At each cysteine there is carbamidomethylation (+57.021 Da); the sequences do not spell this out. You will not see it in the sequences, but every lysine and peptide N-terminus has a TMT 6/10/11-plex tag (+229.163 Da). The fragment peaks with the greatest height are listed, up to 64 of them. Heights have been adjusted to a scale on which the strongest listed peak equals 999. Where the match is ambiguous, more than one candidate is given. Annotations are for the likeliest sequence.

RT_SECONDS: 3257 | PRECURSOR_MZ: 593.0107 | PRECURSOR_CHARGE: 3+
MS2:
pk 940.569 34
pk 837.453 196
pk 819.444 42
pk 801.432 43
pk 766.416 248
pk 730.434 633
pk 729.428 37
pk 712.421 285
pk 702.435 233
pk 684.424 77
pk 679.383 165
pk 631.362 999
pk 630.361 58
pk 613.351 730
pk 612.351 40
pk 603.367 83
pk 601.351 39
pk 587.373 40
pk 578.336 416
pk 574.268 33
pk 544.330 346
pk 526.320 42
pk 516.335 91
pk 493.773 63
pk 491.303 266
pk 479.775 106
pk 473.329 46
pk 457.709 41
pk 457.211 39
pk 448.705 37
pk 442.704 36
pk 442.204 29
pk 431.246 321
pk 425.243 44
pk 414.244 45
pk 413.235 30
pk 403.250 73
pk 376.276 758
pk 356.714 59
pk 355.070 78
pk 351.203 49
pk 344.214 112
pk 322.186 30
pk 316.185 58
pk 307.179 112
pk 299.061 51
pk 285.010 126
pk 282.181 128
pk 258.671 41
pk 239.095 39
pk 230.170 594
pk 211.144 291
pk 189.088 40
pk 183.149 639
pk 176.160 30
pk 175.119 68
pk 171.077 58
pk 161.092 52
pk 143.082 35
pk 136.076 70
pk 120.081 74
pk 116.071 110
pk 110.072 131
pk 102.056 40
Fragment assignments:
y1 376.28
y2 491.30
y3 578.34
y4 679.38
y5 766.42
y6 837.45
b1 344.21
b2 431.25
b3 544.33
b4 631.36
b5 730.43
b7 940.57
y6-H2O 819.44
b2-H2O 413.24
b3-H2O 526.32
b4-H2O 613.35
b5-H2O 712.42
a2 403.25
a3 516.34
a4 603.37
a5 702.44
internal ST-CO 161.09
internal ST-H2O 171.08
internal PI-CO 183.15
internal ST 189.09
internal PI 211.14
internal PIA 282.18
whole tag 230.17
Hits:
1. NSISVPIASTSDK: 99%
Elemental formula: C71[13C]8H135N17[15N]2O26; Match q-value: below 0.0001; From protein: Perilipin-1 (Plin1, Q8CGN5); Protein positions: 129-141; Protein's organism: Mus musculus; Residues the ladder does not order: P6-I7

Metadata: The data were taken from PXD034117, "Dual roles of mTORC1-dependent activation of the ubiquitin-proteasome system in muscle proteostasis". Sample organism: Mus musculus. The sample: material: skeletal muscle. Proteolytic enzyme: trypsin. The spectra were recorded on Q Exactive HF.